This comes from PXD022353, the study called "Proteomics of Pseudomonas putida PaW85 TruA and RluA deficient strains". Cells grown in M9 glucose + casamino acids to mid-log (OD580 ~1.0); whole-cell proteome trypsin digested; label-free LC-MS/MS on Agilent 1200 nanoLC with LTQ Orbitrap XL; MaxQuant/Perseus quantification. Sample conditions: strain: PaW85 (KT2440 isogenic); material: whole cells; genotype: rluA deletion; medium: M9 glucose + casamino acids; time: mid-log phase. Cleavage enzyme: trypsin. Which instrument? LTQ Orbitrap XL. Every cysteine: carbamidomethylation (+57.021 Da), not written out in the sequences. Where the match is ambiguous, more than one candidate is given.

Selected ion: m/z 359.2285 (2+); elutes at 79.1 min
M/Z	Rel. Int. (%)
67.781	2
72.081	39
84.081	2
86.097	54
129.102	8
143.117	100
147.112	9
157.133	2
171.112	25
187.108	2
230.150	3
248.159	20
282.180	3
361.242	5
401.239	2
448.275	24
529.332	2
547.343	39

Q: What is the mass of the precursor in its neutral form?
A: Multiplying (m/z − 1.00728) by 2 gives a neutral mass of 716.442 Da.

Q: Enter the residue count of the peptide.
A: It has 7 residues.

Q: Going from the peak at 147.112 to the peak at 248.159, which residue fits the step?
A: A residue mass of 101.048, that of threonine (T), matches the observed gap of 101.047.

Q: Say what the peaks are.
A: 147.112 (y1) | 248.159 (y2) | 361.242 (y3) | 448.275 (y4) | 547.343 (y5) | 171.112 (b2) | 129.102 (y1-H2O) | 230.150 (y2-H2O) | 529.332 (y5-H2O) | 143.117 (a2) | 187.108 (internal VS) | 401.239 (internal VSLT) | 72.081 (imm(V)) | 84.081 (imm(K-NH3)) | 86.097 (imm(L/I))

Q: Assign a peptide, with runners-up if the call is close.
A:
1. GLVSLTK, 99%

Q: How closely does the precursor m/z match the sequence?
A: Theoretical m/z 359.2289; mass error -1.1 ppm.